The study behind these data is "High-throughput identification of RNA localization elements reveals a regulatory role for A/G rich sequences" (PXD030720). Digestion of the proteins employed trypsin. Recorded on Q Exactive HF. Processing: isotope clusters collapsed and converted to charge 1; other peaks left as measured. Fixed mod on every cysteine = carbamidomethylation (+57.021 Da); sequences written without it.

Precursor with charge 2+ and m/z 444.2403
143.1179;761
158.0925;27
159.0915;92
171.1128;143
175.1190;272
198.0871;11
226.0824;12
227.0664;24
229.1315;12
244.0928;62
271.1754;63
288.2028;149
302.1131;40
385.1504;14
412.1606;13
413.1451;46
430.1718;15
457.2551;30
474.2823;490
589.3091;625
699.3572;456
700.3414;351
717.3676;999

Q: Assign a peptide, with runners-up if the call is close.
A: GLQDWLR - 99%

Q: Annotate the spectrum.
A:
mz,ion
175.1190,y1
288.2028,y2
474.2823,y3
589.3091,y4
717.3676,y5
171.1128,b2
158.0925,y1-NH3
457.2551,y3-NH3
699.3572,y5-H2O
700.3414,y5-NH3
143.1179,a2
271.1754,a3
244.0928,int(QD)
302.1131,int(DW)
430.1718,int(QDW)
159.0915,immonium W

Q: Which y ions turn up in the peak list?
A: y1, y2, y3, y4 and y5.

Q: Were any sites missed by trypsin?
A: It has none.

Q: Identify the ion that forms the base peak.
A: m/z: 717.3676 | Ion: y5 | Description: the last 5 residues (QDWLR), charge 1+